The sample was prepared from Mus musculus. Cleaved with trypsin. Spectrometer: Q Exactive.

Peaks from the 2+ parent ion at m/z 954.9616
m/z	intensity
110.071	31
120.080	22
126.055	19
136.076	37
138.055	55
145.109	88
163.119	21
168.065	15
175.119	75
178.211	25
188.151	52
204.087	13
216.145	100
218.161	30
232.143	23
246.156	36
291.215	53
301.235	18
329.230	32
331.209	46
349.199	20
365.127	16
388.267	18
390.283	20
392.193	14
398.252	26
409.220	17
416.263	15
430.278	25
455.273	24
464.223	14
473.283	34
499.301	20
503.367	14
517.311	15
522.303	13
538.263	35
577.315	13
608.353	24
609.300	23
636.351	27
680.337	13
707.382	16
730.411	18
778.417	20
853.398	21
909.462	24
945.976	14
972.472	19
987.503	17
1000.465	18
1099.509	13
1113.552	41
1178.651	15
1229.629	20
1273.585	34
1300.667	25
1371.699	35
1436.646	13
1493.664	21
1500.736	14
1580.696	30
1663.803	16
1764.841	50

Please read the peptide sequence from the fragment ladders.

The precursor m/z of 954.9616 at charge 2+ translates to a neutral mass of 1907.909 Da.

y series read C-terminus first; origin at water plus a proton (19.018):
y1 175.119: +156.101 = R
y2 246.156: +71.037 = A
y3 409.220: +163.064 = Y
y4 522.303: +113.083 = L/I
y6 707.382: +185.079 = possibly A + N, or G + Q (order not shown)
y7 778.417: +71.035 = A
y8 909.462: +131.045 = M
y10 1113.552: +204.090 = possibly F + G (order not shown)
y12 1436.646: +323.094 = possibly C(+57.02) + Y (order not shown)
y13 1493.664: +57.018 = G
y14 1580.696: +87.032 = S
What is left from the last y ion to MH+: 328.22 = possibly A + L/I, after taking off the terminal +144.10 (order not shown)

Reading the b ions from the N-terminus, with a proton (1.007) as the start:
b1 216.145: +215.138 = A with the terminal +144.10
b2 329.230: +113.085 = L/I
b3 416.263: +87.033 = S
b4 473.283: +57.020 = G
b5 636.351: +163.068 = Y
b7 853.398: +217.047 = possibly C(+57.02) + G (order not shown)
b8 1000.465: +147.067 = F
b(n) 1273.585: +273.120 = possibly C(+57.02) + L/I, or S + W (order not shown)

Given the precursor mass, the b ion at 636.351 and the y ion at 1113.552 break bonds that are 160.02 apart: C(+57.02)
Given the precursor mass, the b ion at 853.398 and the y ion at 1113.552 break bonds that are 57.03 apart: G
Given the precursor mass, the b ion at 1273.585 and the y ion at 707.382 break bonds that are 71.04 apart: A
Given the precursor mass, the b ion at 1273.585 and the y ion at 522.303 break bonds that are 114.04 apart: N

The sequence assigned to this spectrum is [+144.1021]-ALSGYC[+57.0215]GFMAANLYAR, and its computed mass is 1907.914 Da. Note that the steps do not separate L from I.

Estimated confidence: very high, 99%
Ions assigned:
- imm F, 120.080
- imm Y, 136.076
- whole tag, 145.109
- y1, 175.119
- a1, 188.151
- b1, 216.145
- y2, 246.156
- a2, 301.235
- b2, 329.230
- int C[+57.0215]GF, 365.127
- a3, 388.267
- y3-NH3, 392.193
- b3-H2O, 398.252
- y3, 409.220
- b3, 416.263
- b4-H2O, 455.273
- b4, 473.283
- y4, 522.303
- a5, 608.353
- b5, 636.351
- y6, 707.382
- y7, 778.417
- b7, 853.398
- y8, 909.462
- a8, 972.472
- b8, 1000.465
- y10, 1113.552
- b11, 1273.585
- y12, 1436.646
- y13, 1493.664
- y14, 1580.696